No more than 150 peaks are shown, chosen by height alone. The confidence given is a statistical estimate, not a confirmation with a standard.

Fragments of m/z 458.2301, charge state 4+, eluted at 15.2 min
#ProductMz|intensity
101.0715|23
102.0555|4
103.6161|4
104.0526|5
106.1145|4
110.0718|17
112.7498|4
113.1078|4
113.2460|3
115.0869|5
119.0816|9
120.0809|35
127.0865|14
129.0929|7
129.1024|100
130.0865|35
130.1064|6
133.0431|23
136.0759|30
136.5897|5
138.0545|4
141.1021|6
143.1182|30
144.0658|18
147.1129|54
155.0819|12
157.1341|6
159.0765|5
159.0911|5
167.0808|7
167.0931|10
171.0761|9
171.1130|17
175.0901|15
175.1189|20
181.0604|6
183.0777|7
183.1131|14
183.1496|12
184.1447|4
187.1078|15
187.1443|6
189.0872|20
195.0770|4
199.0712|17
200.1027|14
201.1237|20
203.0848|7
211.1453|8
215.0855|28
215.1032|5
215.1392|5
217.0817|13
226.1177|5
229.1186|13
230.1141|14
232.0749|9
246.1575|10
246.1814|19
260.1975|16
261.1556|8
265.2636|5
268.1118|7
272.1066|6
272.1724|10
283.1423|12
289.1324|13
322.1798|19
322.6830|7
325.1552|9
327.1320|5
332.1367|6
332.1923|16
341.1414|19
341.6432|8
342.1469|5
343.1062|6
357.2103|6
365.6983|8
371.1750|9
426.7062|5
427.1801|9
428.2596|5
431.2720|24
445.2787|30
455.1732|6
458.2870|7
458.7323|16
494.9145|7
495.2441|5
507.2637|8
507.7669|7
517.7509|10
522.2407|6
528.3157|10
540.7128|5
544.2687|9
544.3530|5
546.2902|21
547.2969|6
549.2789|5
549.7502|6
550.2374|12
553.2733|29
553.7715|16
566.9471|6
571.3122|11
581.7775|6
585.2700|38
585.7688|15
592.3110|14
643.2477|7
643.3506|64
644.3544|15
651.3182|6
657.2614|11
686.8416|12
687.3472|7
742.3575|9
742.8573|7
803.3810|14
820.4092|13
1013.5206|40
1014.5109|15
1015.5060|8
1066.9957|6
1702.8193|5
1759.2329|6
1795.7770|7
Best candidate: IDTQAC[+57.0215]KPLC[+57.0215]PDK[+57.0215]AR, 0.90
Modifications: carbamidomethylation on C6, carbamidomethylation on C10 and carbamidomethylation on K13; Calculated monoisotopic mass: 1828.8924 Da; Precursor mass error: -0.6 ppm; Intensity explained: 26%; Backbone bonds with an ion: 10 of 14; From protein: Alpha-2-HS-glycoprotein 1 (ahsg1, A0A1S3KKE9); Taxon: Salmo salar; Order not shown by the fragments: I1-D2, T3-Q4, P8-L9, P11-D12
Fragment matches: immonium Q 101.07 | immonium C(cam) 133.04 | y1 175.12 | a2 201.12 | b2 229.12 | y2 246.16 | y5++ 322.18 | y5++ M+1 322.68 | int. PLC[+57.0215] 371.18 | y3 431.27 | y8++ 507.26 | y8++ M+1 507.77 | y9++ 571.31 | b10-H2O++ 585.27 | b10-H2O++ M+1 585.77 | y5 643.35 | y5 M+1 644.35 | y10++ 651.32 | y11++ 686.84 | y11++ M+1 687.35 | y12-NH3++ 742.36 | y12-NH3++ M+1 742.86 | y6 803.38 | y8 1013.52

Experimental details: Organism: Salmo salar. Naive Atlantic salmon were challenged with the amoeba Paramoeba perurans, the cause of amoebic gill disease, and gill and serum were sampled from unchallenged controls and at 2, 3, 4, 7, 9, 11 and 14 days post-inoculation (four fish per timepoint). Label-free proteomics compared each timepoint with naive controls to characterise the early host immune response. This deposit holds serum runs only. The sample: material: blood serum. The sample was digested using trypsin. Measured on Q Exactive (HCD).